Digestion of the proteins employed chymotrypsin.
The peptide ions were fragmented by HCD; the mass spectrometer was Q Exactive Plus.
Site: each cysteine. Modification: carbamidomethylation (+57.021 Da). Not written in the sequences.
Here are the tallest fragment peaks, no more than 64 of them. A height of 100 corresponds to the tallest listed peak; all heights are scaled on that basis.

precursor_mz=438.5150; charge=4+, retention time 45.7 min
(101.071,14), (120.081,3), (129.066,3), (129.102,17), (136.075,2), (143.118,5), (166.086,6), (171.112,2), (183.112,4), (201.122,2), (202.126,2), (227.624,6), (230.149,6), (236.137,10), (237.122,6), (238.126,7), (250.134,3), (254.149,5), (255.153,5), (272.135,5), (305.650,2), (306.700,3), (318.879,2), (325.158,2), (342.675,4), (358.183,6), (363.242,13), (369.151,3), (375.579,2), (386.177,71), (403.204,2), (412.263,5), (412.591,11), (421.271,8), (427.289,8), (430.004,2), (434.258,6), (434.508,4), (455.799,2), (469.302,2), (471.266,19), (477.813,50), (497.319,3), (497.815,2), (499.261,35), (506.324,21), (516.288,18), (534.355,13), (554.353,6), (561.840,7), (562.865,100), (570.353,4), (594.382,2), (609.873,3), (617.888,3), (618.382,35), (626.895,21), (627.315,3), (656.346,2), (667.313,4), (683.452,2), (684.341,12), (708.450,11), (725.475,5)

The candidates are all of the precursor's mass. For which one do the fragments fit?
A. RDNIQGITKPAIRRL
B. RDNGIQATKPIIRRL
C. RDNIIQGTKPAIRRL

Candidate A.

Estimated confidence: very strong, 99%
Marked peaks:
mz,ion
725.475,y(6)
363.242,y(6)^2
427.289,y(7)^2
477.813,y(8)^2
318.879,y(8)^3
534.355,y(9)^2
562.865,y(10)^2
375.579,y(10)^3
626.895,y(11)^2
272.135,b(2)
386.177,b(3)
499.261,b(4)
250.134,b(4)^2
627.315,b(5)
684.341,b(6)
342.675,b(6)^2
708.450,y(6)-NH3
469.302,y(8)-NH3^2
554.353,y(10)-NH3^2
617.888,y(11)-H2O^2
618.382,y(11)-NH3^2
369.151,b(3)-NH3
305.650,b(5)-NH3^2
667.313,b(6)-NH3
358.183,a(3)
471.266,a(4)
656.346,a(6)
434.258,precursor-NH3^4
143.118,internal GI-CO
171.112,internal GI
230.149,internal TK
594.382,internal PAIRR
101.071,imm Q
434.508,precursor-NH3^4 isotope